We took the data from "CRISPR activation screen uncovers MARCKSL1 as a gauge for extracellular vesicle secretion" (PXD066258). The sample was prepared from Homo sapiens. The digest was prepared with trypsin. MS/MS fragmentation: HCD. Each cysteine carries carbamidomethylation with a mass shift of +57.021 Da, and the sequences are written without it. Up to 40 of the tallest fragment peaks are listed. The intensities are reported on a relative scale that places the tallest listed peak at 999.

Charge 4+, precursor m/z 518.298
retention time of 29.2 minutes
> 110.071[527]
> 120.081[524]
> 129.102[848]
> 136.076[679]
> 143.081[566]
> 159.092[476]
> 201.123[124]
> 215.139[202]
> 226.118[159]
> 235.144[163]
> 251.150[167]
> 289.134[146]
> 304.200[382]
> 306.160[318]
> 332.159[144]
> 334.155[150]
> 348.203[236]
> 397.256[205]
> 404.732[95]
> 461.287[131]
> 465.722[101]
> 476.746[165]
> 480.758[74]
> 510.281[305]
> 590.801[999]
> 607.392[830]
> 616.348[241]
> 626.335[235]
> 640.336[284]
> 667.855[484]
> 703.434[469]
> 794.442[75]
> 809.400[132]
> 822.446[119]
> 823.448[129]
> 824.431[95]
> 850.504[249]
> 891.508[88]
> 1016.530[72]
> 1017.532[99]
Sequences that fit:
  SGESVKVHQLDVAIPLHLK (90%)
Monoisotopic mass: 2069.1633 Da
Matched intensity: 41%
Protein: Regulator of nonsense transcripts 2 (UPF2, Q9HAU5)
Location: 1129-1147
Organism: Homo sapiens
Measured neutral mass: 2069.163 Da
Residues whose order the peaks leave open: S1-H8, L10-D11, A13-I14, P15-L16, H17-K19
Explained peaks: b11²⁺ at 590.801; y1-H2O at 129.102; y5 at 607.392; immonium H at 110.071; y5²⁺ at 304.200; b12²⁺ at 640.336; internal-PLH at 348.203; y3 at 397.256; b9²⁺ at 476.746; internal-IPLH at 461.287; b8 at 824.431